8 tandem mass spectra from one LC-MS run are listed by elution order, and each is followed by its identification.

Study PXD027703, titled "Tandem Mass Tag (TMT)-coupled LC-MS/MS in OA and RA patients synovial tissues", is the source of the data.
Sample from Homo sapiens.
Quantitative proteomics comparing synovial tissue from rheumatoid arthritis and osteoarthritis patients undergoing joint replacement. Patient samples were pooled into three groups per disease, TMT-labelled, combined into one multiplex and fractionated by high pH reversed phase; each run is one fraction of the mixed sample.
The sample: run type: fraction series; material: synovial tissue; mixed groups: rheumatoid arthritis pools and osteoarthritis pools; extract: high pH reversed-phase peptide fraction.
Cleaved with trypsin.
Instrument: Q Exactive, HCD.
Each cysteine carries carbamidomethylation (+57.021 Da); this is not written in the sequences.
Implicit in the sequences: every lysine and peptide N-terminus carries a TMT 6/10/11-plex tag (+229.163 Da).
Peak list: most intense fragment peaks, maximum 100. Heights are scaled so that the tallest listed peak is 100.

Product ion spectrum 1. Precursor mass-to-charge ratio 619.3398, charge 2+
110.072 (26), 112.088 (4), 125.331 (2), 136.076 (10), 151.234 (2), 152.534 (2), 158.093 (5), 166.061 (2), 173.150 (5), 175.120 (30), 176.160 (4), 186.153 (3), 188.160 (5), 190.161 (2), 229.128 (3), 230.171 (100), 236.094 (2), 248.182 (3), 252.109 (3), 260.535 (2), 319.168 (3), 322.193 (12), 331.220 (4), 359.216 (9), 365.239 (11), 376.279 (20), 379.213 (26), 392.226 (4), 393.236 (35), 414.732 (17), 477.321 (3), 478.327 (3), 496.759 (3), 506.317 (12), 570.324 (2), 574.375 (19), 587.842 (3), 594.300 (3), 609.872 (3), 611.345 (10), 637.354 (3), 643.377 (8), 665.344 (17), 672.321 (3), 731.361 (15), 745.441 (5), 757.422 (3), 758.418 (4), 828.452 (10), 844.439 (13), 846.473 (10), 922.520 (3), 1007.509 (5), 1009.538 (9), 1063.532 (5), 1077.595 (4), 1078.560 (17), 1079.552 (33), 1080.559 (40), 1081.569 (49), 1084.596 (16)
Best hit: YLHNAYAR via the M+1 peak
Est. probability: 0.99
Mods: only the fixed ones; Protein: Chloride intracellular channel protein 2 (CLIC2, O15247); Location: 215-222; Species: Homo sapiens
Identified fragments:
- tag ion, 230.171
- b_1, 393.236
- y_1, 175.120
- imm(H), 110.072
- b_4++, 379.213
- b_5++, 414.732
- y_6, 731.361
- y_7, 844.439
- b_2, 506.317
- a_1, 365.239
- imm(Y), 136.076
- b_5, 828.452
- b_3, 643.377
- y_1-NH3, 158.093
- imm(R-NH3), 112.088
- b_4, 757.422
- a_2, 478.327
- y_2-NH3, 229.128
- y_5, 594.300

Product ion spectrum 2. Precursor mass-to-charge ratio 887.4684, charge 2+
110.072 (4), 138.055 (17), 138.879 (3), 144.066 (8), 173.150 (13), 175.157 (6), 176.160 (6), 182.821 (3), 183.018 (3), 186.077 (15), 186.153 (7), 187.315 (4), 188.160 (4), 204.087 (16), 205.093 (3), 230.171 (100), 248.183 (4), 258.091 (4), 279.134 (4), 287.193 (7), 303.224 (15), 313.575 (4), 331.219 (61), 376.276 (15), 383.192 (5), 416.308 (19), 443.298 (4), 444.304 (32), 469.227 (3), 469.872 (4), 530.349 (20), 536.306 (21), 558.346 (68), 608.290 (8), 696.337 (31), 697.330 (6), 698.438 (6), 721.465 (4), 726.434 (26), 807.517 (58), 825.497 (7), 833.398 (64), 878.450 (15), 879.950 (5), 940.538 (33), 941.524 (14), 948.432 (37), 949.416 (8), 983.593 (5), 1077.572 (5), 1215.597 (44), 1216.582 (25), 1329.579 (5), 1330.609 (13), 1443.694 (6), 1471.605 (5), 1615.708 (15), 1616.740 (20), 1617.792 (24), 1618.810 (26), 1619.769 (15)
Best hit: TINPAVDHCCK via the M+1 peak
Est. probability: 0.99
Mods: only the fixed ones; Protein: Afamin (AFM, P43652); Location: 490-500; Species: Homo sapiens
Identified fragments:
- tag ion, 230.171
- b_3, 558.346
- y_4, 833.398
- b_1, 331.219
- y_8, 1215.597
- y_5, 948.432
- b_7, 940.538
- b_2, 444.304
- y_3, 696.337
- b_5, 726.434
- y_2, 536.306
- a_3, 530.349
- a_2, 416.308
- y_1, 376.276
- a_1, 303.224
- p-NH3++, 878.450
- y_8++, 608.290
- b_6, 825.497
- a_5, 698.438
- internal-PAVD, 383.192
- imm(H), 110.072

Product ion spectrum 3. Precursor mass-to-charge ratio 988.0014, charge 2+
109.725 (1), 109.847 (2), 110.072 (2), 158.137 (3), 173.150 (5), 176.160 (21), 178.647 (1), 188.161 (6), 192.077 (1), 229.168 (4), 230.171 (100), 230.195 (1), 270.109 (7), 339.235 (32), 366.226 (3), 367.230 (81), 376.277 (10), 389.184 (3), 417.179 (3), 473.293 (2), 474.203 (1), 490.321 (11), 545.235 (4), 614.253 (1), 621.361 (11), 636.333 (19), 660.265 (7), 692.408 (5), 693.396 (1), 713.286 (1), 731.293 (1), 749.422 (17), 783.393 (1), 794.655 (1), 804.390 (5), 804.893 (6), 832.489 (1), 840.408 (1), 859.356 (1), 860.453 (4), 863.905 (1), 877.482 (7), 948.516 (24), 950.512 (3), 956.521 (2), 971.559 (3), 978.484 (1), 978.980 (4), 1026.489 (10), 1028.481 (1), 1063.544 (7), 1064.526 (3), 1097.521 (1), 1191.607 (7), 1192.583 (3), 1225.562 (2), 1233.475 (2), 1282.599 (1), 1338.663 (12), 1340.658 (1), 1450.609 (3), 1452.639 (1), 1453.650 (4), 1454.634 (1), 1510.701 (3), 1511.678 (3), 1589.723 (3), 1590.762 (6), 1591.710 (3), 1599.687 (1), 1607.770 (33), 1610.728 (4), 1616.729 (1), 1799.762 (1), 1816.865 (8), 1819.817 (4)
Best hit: HPGDFGADAQGAMNK via the M+1 peak
Est. probability: 0.99
Mods: only the fixed ones; Protein: Myoglobin (MB, P02144); Location: 120-134; Species: Homo sapiens
Identified fragments:
- tag ion, 230.171
- b_1, 367.230
- y_14, 1607.770
- a_1, 339.235
- y_7, 948.516
- b_4, 636.333
- y_5, 749.422
- y_11, 1338.663
- y_3, 621.361
- y_2, 490.321
- b_8, 1026.489
- y_1, 376.277
- internal-PGD, 270.109
- y_10, 1191.607
- y_8, 1063.544
- y_6, 877.482
- y_14-NH3, 1590.762
- y_14++ M+1, 804.893
- y_4, 692.408
- y_14++, 804.390
- p-NH3++, 978.980
- internal-PGDFGA, 545.235
- y_6-NH3, 860.453
- internal-PGDF, 417.179
- y_13, 1510.701
- imm(H), 110.072
- y_2-NH3, 473.293
- internal-PGDFG, 474.203
- b_5, 783.393
- b_11, 1282.599
- p-H2O++, 978.484
- b_6, 840.408
- b_9, 1097.521

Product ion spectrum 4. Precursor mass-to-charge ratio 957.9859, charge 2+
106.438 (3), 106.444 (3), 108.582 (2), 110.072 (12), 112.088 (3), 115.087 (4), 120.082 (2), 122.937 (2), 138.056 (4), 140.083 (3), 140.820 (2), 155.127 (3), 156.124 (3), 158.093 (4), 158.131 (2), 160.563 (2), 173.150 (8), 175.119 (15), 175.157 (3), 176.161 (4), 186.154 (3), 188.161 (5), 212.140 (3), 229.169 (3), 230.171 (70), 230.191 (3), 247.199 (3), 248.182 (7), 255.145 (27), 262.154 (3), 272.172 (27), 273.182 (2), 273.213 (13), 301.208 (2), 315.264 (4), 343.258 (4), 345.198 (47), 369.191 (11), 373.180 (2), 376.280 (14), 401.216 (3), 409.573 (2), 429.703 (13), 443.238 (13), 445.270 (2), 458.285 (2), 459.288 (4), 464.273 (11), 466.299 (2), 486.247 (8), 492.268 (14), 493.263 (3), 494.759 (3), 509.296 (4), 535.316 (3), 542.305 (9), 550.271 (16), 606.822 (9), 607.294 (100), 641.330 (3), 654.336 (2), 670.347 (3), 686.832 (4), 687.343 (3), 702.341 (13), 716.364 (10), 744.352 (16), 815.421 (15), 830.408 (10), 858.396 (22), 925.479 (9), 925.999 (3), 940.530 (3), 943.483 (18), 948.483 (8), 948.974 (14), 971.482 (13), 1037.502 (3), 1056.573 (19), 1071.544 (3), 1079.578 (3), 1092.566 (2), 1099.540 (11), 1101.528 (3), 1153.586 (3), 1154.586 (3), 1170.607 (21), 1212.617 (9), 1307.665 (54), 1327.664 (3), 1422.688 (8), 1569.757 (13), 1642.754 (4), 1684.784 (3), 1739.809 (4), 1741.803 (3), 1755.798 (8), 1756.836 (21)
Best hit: DFDHNLQLCVGNPR via the M+1 peak
Est. probability: 0.99
Mods: only the fixed ones; Protein: Chymase (CMA1, P23946); Location: 180-193; Species: Homo sapiens
Identified fragments:
- b_3, 607.294
- tag ion, 230.171
- y_11, 1307.665
- b_1, 345.198
- y_2-NH3, 255.145
- y_2, 272.172
- b_5, 858.396
- y_10, 1170.607
- y_9, 1056.573
- y_8, 943.483
- b_7++, 550.271
- b_4, 744.352
- y_1, 175.119
- y_7, 815.421
- b_2, 492.268
- p-NH3++, 948.974
- y_6, 702.341
- y_13, 1569.757
- y_4, 443.238
- b_6, 971.482
- imm(H), 110.072
- y_3-NH3, 369.191
- b_7, 1099.540
- a_2, 464.273
- b_8++, 606.822
- y_5, 542.305
- b_8, 1212.617
- p-H2O++, 948.483
- y_12, 1422.688
- b_9++, 686.832
- y_1-NH3, 158.093
- a_7, 1071.544
- y_10-NH3 M+1, 1154.586
- y_10-NH3, 1153.586
- imm(R-NH3), 112.088
- imm(F), 120.082
- y_11++, 654.336

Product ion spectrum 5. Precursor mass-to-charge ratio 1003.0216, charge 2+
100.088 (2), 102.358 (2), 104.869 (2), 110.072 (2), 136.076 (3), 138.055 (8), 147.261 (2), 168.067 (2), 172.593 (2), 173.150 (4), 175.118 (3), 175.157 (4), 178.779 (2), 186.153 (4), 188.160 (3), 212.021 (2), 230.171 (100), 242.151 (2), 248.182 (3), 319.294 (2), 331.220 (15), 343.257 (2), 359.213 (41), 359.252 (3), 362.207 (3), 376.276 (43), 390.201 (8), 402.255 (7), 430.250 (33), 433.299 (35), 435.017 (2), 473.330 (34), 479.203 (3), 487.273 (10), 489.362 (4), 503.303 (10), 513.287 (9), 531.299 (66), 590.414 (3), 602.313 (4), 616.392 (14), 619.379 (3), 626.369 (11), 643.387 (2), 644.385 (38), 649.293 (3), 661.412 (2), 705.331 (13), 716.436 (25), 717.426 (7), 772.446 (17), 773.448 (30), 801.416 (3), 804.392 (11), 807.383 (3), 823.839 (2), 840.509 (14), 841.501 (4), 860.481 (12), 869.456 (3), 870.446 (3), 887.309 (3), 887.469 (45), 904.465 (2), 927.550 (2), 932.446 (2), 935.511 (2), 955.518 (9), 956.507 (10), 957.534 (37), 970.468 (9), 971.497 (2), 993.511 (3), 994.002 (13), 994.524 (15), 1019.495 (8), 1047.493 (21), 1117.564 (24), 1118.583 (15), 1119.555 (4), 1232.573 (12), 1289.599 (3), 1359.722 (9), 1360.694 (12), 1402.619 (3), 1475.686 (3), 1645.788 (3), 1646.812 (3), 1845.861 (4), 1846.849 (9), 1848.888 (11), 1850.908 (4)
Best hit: EATLQDCPSGPWGK via the M+1 peak
Est. probability: 0.99
Mods: only the fixed ones; Protein: CD5 antigen-like (CD5L, O43866); Location: 212-225; Species: Homo sapiens
Identified fragments:
- tag ion, 230.171
- b_3, 531.299
- b_6, 887.469
- y_1, 376.276
- b_1, 359.213
- b_4, 644.385
- y_7, 957.534
- y_2, 433.299
- b_2, 430.250
- y_5, 773.448
- y_4, 716.436
- y_8, 1117.564
- b_7, 1047.493
- b_5, 772.446
- a_1, 331.220
- p-NH3++, 994.002
- y_6, 860.481
- y_9, 1232.573
- b_4-H2O, 626.369
- a_3, 503.303
- b_3-H2O, 513.287
- a_2, 402.255
- b_6-NH3, 870.446
- y_13, 1645.788
- b_6-H2O, 869.456
- p-H2O++, 993.511
- y_1-NH3, 359.252
- y_3, 619.379
- internal-LQ, 242.151

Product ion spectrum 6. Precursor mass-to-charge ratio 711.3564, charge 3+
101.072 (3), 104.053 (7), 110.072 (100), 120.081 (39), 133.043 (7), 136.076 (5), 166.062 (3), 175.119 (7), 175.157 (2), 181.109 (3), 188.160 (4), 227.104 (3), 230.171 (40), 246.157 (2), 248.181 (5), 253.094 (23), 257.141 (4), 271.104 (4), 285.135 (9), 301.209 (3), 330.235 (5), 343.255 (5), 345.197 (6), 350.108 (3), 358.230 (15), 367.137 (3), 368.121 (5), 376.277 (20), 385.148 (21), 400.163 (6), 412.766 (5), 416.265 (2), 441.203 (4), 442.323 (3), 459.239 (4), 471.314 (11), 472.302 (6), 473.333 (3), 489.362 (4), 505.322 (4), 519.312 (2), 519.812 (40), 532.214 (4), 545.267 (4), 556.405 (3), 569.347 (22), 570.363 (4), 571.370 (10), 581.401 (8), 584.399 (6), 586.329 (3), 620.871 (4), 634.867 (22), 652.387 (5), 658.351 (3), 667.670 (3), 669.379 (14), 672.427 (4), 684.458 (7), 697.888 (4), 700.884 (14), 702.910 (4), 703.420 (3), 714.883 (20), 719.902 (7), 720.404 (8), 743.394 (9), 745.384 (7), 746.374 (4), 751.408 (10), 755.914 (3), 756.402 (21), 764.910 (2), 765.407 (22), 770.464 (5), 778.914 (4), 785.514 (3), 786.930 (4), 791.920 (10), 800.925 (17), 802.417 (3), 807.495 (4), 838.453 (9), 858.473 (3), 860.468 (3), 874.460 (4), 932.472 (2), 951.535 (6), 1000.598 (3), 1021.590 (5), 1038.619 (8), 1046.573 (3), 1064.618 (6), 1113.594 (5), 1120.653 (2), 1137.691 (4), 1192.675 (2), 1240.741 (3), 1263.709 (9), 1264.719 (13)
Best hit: LVRPEVDVMCTAFHDN
Est. probability: 0.99
Mods: only the fixed ones; Protein: Albumin (ALB, P02768); Location: 139-154; Species: Homo sapiens
Identified fragments:
- imm(H), 110.072
- b_7++, 519.812
- tag ion, 230.171
- imm(F), 120.081
- internal-HD, 253.094
- b_8++, 569.347
- b_11++, 765.407
- b_9++, 634.867
- b_11-H2O++, 756.402
- y_3, 385.148
- b_10++, 714.883
- b_12++, 800.925
- b_12-H2O++, 791.920
- internal-FH, 285.135
- b_7, 1038.619
- b_3-NH3, 581.401
- imm(C(cam)), 133.043
- imm(M), 104.053
- internal-FHD, 400.163
- y_3-NH3, 368.121
- b_1, 343.255
- b_7-NH3, 1021.590
- b_5++, 412.766
- b_13++, 874.460
- internal-FH-CO, 257.141
- b_5-NH3, 807.495
- b_8, 1137.691
- y_4, 532.214
- b_2, 442.323
- y_3-H2O, 367.137
- internal-PE, 227.104
- b_8-NH3, 1120.653

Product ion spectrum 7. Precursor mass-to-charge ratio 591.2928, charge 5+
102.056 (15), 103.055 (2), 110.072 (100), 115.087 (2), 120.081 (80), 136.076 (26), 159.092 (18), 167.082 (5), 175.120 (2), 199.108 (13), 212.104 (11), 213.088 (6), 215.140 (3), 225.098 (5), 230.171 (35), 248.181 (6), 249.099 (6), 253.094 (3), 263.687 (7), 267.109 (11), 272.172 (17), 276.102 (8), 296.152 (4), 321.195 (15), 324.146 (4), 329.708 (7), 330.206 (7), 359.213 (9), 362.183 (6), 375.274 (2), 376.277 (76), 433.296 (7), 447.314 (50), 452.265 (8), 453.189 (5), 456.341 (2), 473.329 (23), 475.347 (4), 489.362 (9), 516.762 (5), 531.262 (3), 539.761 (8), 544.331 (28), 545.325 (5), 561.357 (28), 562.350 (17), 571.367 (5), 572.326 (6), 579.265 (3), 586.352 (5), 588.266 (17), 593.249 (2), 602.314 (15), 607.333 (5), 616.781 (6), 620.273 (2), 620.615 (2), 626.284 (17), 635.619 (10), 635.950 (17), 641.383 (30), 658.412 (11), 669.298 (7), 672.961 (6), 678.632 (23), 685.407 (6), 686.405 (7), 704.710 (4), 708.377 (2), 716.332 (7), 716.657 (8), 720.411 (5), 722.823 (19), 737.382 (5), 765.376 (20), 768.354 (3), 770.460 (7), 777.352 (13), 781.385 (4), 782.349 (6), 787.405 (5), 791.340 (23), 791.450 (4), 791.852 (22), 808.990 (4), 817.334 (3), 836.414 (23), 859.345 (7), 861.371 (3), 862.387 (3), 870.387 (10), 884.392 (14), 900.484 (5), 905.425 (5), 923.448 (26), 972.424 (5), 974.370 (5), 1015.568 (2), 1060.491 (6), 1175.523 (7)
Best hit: EWGYASHN[Deamidated]GPDHWHELFPNAK via the M+1 peak
Est. probability: 0.90
Mods: deamidation on N8; Protein: Carbonic anhydrase 3 (CA3, P07451); Location: 4-24; Species: Homo sapiens
Identified fragments:
- imm(H), 110.072
- imm(F), 120.081
- y_1, 376.277
- y_2, 447.314
- tag ion, 230.171
- y_4-NH3, 641.383
- y_3, 561.357
- y_3-NH3, 544.331
- imm(Y), 136.076
- b_6, 923.448
- b_12++, 791.340
- b_15+++, 678.632
- b_5, 836.414
- b_4, 765.376
- b_11++, 722.823
- imm(W), 159.092
- b_8++, 588.266
- b_14+++ M+1, 635.950
- imm(E), 102.056
- y_4-NH3++, 321.195
- b_3, 602.314
- b_13++, 884.392
- internal-PN, 212.104
- internal-HE, 267.109
- y_4, 658.412
- b_14+++, 635.619
- b_1, 359.213
- y_4++, 329.708
- b_16+++, 716.332
- b_8, 1175.523
- b_9++, 616.781
- internal-HE-H2O, 249.099
- internal-PD, 213.088
- b_12-H2O++, 782.349
- internal-WHE, 453.189
- a_4, 737.382
- internal-SH, 225.098
- b_6-H2O, 905.425
- internal-HW, 324.146
- internal-HW-CO, 296.152
- internal-HN[Deamidated], 253.094
- b_8-H2O++, 579.265

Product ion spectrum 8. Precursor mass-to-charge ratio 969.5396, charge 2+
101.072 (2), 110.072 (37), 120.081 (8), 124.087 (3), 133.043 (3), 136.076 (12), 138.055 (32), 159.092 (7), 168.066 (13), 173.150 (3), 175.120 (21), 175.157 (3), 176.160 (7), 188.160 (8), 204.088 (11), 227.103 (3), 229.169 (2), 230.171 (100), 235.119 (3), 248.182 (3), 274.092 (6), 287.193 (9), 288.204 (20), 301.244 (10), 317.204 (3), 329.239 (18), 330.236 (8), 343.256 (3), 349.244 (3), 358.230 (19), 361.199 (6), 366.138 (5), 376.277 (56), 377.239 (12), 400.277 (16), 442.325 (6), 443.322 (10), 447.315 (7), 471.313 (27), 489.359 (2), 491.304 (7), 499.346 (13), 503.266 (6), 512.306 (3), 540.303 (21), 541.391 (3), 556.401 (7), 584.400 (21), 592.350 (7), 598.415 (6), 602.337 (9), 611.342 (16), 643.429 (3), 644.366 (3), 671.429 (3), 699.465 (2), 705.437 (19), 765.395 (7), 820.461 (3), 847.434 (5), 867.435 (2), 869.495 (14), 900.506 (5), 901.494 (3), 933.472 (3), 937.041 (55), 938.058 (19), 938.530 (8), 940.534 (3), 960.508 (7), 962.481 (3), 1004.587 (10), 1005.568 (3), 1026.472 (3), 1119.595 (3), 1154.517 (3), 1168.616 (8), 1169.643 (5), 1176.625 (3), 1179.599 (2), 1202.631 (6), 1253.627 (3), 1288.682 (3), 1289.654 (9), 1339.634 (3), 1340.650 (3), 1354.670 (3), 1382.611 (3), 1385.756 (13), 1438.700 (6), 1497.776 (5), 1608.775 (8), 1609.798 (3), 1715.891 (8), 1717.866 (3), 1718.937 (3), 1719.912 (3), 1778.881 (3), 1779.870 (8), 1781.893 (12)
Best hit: GALLSM[Oxidation]DALDLTDK via the M+1 peak
Est. probability: 0.99
Mods: oxidation on M6; Protein: Apoptosis-associated speck-like protein containing a CARD (PYCARD, Q9ULZ3); Location: 42-55; Species: Homo sapiens
Identified fragments:
- tag ion, 230.171
- y_1, 376.277
- p-CH4SO++, 937.041
- b_3, 471.313
- b_4, 584.400
- b_2, 358.230
- y_4, 705.437
- b_7-CH4SO, 869.495
- a_3, 443.322
- y_7, 1004.587
- b_1, 287.193
- a_2, 330.236
- y_3, 592.350
- y_2, 491.304
- a_4, 556.401
- b_5, 671.429
- y_5, 820.461
- b_8-CH4SO, 940.534